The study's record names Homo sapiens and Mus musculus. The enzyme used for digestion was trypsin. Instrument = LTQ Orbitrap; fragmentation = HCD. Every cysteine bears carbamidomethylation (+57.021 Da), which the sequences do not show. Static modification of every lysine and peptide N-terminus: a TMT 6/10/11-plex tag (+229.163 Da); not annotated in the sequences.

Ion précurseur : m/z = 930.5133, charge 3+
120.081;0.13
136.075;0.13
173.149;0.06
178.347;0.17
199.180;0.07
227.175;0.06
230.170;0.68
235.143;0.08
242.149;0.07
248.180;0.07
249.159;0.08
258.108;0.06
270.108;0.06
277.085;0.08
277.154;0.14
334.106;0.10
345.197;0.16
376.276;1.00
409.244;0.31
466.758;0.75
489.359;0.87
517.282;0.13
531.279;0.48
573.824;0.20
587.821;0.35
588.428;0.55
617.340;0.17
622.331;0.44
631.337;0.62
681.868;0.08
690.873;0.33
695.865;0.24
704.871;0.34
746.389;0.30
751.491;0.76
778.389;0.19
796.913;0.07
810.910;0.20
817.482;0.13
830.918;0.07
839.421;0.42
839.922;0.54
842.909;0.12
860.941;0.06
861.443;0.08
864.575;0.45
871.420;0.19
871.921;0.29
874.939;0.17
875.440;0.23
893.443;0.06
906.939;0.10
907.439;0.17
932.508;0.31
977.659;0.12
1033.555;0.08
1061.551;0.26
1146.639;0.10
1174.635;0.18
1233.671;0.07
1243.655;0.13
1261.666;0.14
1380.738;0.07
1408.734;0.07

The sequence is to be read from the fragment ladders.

For precursor m/z 930.5133 and charge 3+: neutral mass 2788.518 Da.

y series, reading in from the C-terminus, initial value water plus a proton (19.018):
y1 376.276: +357.258 = K(+229.16)
y2 489.359: +113.083 = L/I
y3 588.428: +99.069 = V
y4 751.491: +163.063 = Y
y5 864.575: +113.084 = L/I
y6 977.659: +113.084 = L/I
Final y -> MH+: 1811.87 = a gap of unknown composition

Here is the b series, read from the N-terminus and starting from a proton (1.007):
b1 345.197: +344.190 = D with the terminal +229.16
b3 817.482: +472.285 = possibly D + K(+229.16) (order not shown)
b4 932.508: +115.026 = D
b5 1061.551: +129.043 = E
b6 1174.635: +113.084 = L/I
b7 1261.666: +87.031 = S
b8 1408.734: +147.068 = F

Given the precursor mass, the b ion at 1408.734 and the y ion at 977.659 break bonds that are 404.14 apart: a gap of unknown composition

What the steps support is D[472.285 Da]DELSF[404.14 Da]LLYVLK; they leave the rest open. Mass does not tell L from I, so L stands for either.

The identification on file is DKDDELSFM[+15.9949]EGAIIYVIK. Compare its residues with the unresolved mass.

The gap of 472.285 is K[+229.1629]D, calculated 472.285.
The gap of 404.14 is M[+15.9949]EGA, calculated 404.137.
The whole peptide comes to 2788.518 Da, against 2788.518 measured.

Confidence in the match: firm
Fragment assignments: 120.081: immonium F | 136.075: immonium Y | 199.180: internal II-CO | 227.175: internal II | 230.170: whole tag | 242.149: internal GAI | 249.159: internal IY-CO | 258.108: internal EGA | 277.085: internal M[+15.9949]E | 277.154: internal IY | 334.106: internal M[+15.9949]EG | 345.197: b_1 | 376.276: y_1 | 409.244: b_3++ | 466.758: b_4++ | 489.359: y_2 | 531.279: b_5++ | 587.821: b_6++ | 588.428: y_3 | 622.331: b_7-H2O++ | 631.337: b_7++ | 695.865: b_8-H2O++ | 704.871: b_8++ | 751.491: y_4 | 778.389: b_9++ | 817.482: b_3 | 842.909: b_10++ | 864.575: y_5 | 871.420: b_11++ | 871.921: b_11++ isotope | 906.939: b_12++ | 907.439: b_12++ isotope | 932.508: b_4 | 977.659: y_6 | 1033.555: a_5 | 1061.551: b_5 | 1146.639: a_6 | 1174.635: b_6 | 1233.671: a_7 | 1243.655: b_7-H2O | 1261.666: b_7 | 1380.738: a_8 | 1408.734: b_8